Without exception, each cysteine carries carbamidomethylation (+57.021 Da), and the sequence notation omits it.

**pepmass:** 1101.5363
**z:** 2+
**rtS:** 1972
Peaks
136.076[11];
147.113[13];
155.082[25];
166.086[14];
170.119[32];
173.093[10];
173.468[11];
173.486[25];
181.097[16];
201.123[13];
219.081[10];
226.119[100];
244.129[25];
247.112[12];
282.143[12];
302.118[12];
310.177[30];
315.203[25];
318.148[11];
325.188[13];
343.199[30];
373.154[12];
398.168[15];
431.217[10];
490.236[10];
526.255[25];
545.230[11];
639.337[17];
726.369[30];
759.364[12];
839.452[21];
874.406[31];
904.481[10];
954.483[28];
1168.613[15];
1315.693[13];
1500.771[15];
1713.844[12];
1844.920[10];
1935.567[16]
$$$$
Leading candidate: ATAVM(ox)PDGQFK(hib)DISLSEYK
ID confidence: fairly high, 90%
Modified residues: oxidation on M5 and hydroxyisobutyrylation on K11
Chemical formula: C97H152N22O34S
Theoretical neutral mass: 2201.0562 Da
Precursor mass error: +0.8 ppm
Intensity explained: 67%
Cleavages seen: 14 of 18
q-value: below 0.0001
Precursor neutral mass: 2201.058 Da
Order not fixed by the main ion series: A1-T2, P6-D7, G8-Q9, S16-E17
Peak annotations: 147.113 = y1, 310.177 = y2, 526.255 = y4, 639.337 = y5, 726.369 = y6, 839.452 = y7, 954.483 = y8, 1168.613 = y9, 1315.693 = y10, 1500.771 = y12, 173.093 = b2, 244.129 = b3, 343.199 = b4, 490.236 = b5, 155.082 = b2-H2O, 226.119 = b3-H2O, 325.188 = b4-H2O, 315.203 = a4, 201.123 = internal-IS, 247.112 = internal-VM(ox), 318.148 = internal-AVM(ox), 398.168 = internal-PDGQ, 136.076 = Y immonium

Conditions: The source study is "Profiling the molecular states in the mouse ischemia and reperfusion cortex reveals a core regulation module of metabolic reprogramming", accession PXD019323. Sample origin: Mus musculus. Digestion was done with trypsin. The instrument was Q Exactive Plus, and the fragmentation method was HCD.